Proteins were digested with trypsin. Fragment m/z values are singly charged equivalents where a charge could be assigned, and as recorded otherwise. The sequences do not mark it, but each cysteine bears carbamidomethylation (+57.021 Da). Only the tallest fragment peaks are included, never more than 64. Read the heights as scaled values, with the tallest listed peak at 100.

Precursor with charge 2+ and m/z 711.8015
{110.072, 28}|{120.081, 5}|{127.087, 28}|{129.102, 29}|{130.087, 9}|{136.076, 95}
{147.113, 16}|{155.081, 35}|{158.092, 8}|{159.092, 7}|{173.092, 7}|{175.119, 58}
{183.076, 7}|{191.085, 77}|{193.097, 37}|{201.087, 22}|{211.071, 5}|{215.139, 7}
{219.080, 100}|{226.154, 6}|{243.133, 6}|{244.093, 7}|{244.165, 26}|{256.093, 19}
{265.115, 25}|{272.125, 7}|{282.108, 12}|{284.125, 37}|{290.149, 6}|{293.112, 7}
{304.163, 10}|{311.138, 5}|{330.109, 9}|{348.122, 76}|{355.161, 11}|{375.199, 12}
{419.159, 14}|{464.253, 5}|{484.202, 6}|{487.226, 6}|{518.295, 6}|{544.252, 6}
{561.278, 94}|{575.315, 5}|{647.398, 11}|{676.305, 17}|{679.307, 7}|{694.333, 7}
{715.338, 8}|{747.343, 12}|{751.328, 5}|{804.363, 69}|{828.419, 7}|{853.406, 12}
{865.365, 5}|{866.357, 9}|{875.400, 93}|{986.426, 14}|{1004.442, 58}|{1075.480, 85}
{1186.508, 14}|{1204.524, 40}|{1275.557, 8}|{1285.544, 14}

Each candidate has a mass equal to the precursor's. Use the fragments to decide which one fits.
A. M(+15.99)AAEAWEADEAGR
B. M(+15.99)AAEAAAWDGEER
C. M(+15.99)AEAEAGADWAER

Option C. Match counts for b and y ions: 6 for A, 7 for B and 15 for C.

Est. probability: 0.99
What each peak is:
ion	m/z
y1	175.119
y2	304.163
y3	375.199
y4	561.278
y5	676.305
y6	747.343
y7	804.363
y8	875.400
y9	1004.442
y10	1075.480
y11	1204.524
y12	1275.557
b2	219.080
b3	348.122
b4	419.159
y1-NH3	158.092
y4-NH3	544.252
y9-H2O	986.426
y11-H2O	1186.508
b2-CH4SO	155.081
b3-CH4SO	284.125
b3-H2O	330.109
b4-CH4SO	355.161
b5-CH4SO	484.202
a2	191.085
int AE-CO	173.092
int AE-H2O	183.076
int AE	201.087
int GAD	244.093
int AEA	272.125
imm. W	159.092